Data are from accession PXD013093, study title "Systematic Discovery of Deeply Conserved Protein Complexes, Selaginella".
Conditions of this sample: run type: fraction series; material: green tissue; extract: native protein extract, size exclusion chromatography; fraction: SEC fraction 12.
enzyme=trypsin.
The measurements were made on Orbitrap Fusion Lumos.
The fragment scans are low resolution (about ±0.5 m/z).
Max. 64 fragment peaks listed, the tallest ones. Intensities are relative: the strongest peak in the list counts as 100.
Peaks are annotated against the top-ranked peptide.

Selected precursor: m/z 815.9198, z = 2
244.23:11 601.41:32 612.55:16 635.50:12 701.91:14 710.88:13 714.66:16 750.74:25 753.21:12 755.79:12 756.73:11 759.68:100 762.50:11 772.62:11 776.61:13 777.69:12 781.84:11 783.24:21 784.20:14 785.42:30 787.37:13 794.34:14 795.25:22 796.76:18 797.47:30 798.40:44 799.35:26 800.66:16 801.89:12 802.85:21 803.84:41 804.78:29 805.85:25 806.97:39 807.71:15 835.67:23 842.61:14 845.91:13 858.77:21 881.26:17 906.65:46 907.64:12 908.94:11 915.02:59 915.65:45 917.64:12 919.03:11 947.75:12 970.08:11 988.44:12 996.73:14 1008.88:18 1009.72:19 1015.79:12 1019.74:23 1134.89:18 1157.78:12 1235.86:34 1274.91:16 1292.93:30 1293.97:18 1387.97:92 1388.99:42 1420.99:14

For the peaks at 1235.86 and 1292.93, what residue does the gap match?
A difference of 57.07 is observed; it matches glycine (G), residue mass 57.02.

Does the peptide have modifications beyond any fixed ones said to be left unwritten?
No, none to report.

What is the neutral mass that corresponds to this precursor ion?
1629.825 Da, from (m/z − 1.00728) × 2.

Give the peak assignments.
[(635.50, "y5"), (835.67, "y7 +SL"), (906.65, "y8 +A"), (1019.74, "y9 +I"), (1134.89, "y10 +D"), (1235.86, "y11 +T"), (1292.93, "y12 +G"), (1420.99, "y13 +Q"), (759.68, "y14^2 +P"), (612.55, "b6"), (796.76, "b8 +IA"), (996.73, "b10 +SL"), (1387.97, "b13 +FED"), (806.97, "prec-H2O^2"), (907.64, "y8 iso1"), (1293.97, "y12 iso1"), (1388.99, "b13 iso1")]

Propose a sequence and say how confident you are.
LPQGTDIASLFEDPK
Reliability: near certain, 99%
Runners-up: none in contention

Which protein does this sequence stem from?
Protein TPLATE (SELMODRAFT_122869, D8SQX6), residues 426 to 440; number of other genes with the same peptide: 1.

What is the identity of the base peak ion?
m/z 759.68 is identified as y14^2, representing the last 14 residues (PQGTDIASLFEDPK), charge 2+.